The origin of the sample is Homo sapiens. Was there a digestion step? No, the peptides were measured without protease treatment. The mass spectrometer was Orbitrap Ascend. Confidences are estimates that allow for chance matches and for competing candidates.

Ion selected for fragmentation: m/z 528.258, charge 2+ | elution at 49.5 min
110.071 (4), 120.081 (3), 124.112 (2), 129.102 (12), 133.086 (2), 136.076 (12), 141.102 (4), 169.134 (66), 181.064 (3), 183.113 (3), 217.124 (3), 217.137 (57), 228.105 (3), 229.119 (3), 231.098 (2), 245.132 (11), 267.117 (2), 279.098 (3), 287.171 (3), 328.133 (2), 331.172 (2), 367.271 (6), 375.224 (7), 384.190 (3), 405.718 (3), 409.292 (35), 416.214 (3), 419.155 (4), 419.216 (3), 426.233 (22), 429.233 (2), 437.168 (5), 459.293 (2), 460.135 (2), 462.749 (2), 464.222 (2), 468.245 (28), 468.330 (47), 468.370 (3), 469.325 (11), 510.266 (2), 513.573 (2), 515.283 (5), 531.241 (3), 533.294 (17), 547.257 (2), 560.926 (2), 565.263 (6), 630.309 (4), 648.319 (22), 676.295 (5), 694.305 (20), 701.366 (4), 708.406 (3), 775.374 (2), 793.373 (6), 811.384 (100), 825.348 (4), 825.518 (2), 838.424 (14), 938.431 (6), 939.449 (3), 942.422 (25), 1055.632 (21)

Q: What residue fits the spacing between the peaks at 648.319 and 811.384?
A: The gap comes to 163.065. The residue that fits is tyrosine (Y), residue mass 163.063.

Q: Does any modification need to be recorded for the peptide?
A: No modifications to list.

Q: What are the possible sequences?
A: LMYDGTKEV
How sure: high

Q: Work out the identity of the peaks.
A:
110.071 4 ?
120.081 3 ?
124.112 2 ?
129.102 12 ?
133.086 2 ?
136.076 12 Y immonium
141.102 4 ?
169.134 66 ?
181.064 3 ?
183.113 3 ?
217.124 3 ?
217.137 57 a2
228.105 3 ?
229.119 3 y2-18
231.098 2 ?
245.132 11 b2
267.117 2 ?
279.098 3 int. YD
287.171 3 int. GTK
328.133 2 ?
331.172 2 ?
367.271 6 ?
375.224 7 y3
384.190 3 ?
405.718 3 ?
409.292 35 ?
416.214 3 int. GTKE
419.155 4 ?
419.216 3 ?
426.233 22 ?
429.233 2 ?
437.168 5 int. YDGT
459.293 2 ?
460.135 2 ?
462.749 2 ?
464.222 2 ?
468.245 28 ?
468.330 47 ?
468.370 3 ?
469.325 11 ?
510.266 2 ?
513.573 2 ?
515.283 5 y5-18
531.241 3 ?
533.294 17 y5
547.257 2 ?
560.926 2 ?
565.263 6 ?
630.309 4 y6-18
648.319 22 y6
676.295 5 ?
694.305 20 ?
701.366 4 ?
708.406 3 ?
775.374 2 ?
793.373 6 y7-18
811.384 100 y7
825.348 4 ?
825.518 2 ?
838.424 14 ?
938.431 6 b8
939.449 3 ?
942.422 25 y8
1055.632 21 ?